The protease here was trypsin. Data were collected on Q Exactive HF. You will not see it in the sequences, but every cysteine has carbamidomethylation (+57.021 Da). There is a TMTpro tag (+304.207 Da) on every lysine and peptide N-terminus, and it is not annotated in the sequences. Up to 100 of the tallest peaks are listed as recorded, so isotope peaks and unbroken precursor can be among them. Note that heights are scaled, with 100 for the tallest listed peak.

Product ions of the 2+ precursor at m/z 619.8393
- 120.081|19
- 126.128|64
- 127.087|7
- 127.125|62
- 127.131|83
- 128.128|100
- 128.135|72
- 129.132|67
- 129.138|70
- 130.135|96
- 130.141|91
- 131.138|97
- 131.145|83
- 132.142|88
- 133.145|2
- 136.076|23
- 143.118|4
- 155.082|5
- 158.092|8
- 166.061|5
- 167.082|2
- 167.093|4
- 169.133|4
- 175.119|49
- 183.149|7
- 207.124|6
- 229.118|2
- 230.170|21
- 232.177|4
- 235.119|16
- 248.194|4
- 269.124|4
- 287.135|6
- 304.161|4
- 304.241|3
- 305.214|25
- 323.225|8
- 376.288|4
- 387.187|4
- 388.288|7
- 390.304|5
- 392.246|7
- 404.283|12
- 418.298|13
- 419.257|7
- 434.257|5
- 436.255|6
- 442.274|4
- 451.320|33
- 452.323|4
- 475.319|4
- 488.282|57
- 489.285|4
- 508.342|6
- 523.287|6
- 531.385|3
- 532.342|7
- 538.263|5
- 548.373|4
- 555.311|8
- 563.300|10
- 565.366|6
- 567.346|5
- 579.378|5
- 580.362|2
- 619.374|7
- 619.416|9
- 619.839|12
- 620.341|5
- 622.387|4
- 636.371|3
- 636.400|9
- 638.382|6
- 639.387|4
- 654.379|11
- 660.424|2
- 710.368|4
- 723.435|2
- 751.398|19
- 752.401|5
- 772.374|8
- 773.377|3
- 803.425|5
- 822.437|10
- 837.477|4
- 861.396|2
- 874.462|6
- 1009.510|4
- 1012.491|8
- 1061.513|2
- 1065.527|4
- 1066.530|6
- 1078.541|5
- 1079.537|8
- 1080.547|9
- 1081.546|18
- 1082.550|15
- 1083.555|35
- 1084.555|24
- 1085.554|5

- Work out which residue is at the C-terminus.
  Arginine, i.e. R.

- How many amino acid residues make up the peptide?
  8 residues long.

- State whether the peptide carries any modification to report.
  Negative.

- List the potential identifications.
  MSLDAIER - very strong

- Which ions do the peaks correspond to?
  y1 175.12
y2 304.16
y4 488.28
y7 803.43
b1 436.26
b2 523.29
b3 636.37
b4 751.40
b5 822.44
y1-NH3 158.09
y2-NH3 287.14
parent²⁺ 619.84
int SLDA 387.19
cleaved tag 305.21
reporter ion 126.13
reporter ion 127.13
reporter ion 127.13
reporter ion 128.13
reporter ion 128.14
reporter ion 129.13
reporter ion 129.14
reporter ion 130.14
reporter ion 130.14
reporter ion 131.14
reporter ion 131.15
reporter ion 132.14
reporter ion 133.15
y4 M+1 489.29
parent²⁺ M+1 620.34
b4 M+1 752.40

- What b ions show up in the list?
  b1, b2, b3, b4 and b5.

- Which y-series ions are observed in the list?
  y1, y2, y4 and y7.

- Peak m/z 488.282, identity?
  At m/z 488.282: y4, corresponding to the last 4 residues (AIER), charge 1+.